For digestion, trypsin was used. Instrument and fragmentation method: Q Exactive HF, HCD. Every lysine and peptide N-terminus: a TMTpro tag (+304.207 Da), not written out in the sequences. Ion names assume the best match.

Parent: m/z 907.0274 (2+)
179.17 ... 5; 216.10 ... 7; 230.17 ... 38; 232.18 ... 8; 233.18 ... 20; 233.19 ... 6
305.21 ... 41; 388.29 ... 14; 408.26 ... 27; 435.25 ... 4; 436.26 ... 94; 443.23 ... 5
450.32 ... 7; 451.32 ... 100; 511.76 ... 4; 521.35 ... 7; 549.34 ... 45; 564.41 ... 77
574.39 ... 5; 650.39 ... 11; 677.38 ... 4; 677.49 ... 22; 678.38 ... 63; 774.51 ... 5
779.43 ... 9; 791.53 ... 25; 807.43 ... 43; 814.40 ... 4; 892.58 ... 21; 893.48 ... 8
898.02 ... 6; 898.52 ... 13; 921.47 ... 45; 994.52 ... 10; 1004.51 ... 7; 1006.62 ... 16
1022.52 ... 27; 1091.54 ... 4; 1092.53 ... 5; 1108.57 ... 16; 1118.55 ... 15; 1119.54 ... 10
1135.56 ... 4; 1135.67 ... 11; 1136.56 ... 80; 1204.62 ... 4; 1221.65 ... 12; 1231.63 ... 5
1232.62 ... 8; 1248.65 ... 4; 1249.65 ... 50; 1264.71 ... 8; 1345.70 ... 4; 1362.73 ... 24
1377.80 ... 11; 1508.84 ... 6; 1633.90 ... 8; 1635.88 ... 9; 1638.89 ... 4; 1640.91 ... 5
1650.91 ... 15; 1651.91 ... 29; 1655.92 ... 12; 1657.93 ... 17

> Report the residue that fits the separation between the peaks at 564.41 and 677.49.
The residue mass of leucine or isoleucine (L/I) is 113.08, which matches the gap of 113.08.

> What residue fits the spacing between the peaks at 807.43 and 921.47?
The difference is 114.04, which corresponds to asparagine (N), residue mass 114.04.

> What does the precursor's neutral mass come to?
The calculation (m/z − 1.00728) × 2 returns 1812.040 Da.

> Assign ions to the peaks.
ion	m/z
y1	451.32
y2	564.41
y3	677.49
y4	791.53
y5	892.58
y6	1006.62
y7	1135.67
y8	1264.71
y9	1377.80
b1	436.26
b2	549.34
b3	678.38
b4	807.43
b5	921.47
b6	1022.52
b7	1136.56
b8	1249.65
b9	1362.73
y4-NH3	774.51
b6-H2O	1004.51
b7-H2O	1118.55
b7-NH3	1119.54
b8-H2O	1231.63
b8-NH3	1232.62
b9-NH3	1345.70
a1	408.26
a2	521.35
a3	650.39
a4	779.43
a5	893.48
a6	994.52
a7	1108.57
a8	1221.65
prec-H2O^2+	898.02
prec-NH3^2+	898.52
NT internal	216.10
NTNI internal	443.23
whole tag	305.21

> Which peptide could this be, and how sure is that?
* MLEENTNILK | 0.99

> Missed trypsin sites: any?
No missed sites.

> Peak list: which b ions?
b1, b2, b3, b4, b5, b6, b7, b8 and b9.

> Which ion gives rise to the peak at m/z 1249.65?
m/z 1249.65 corresponds to b8, i.e. the first 8 residues (MLEENTNI), charge 1+.

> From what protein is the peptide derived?
Tropomodulin-3 (Tmod3, Q9JHJ0), residues 308 to 317.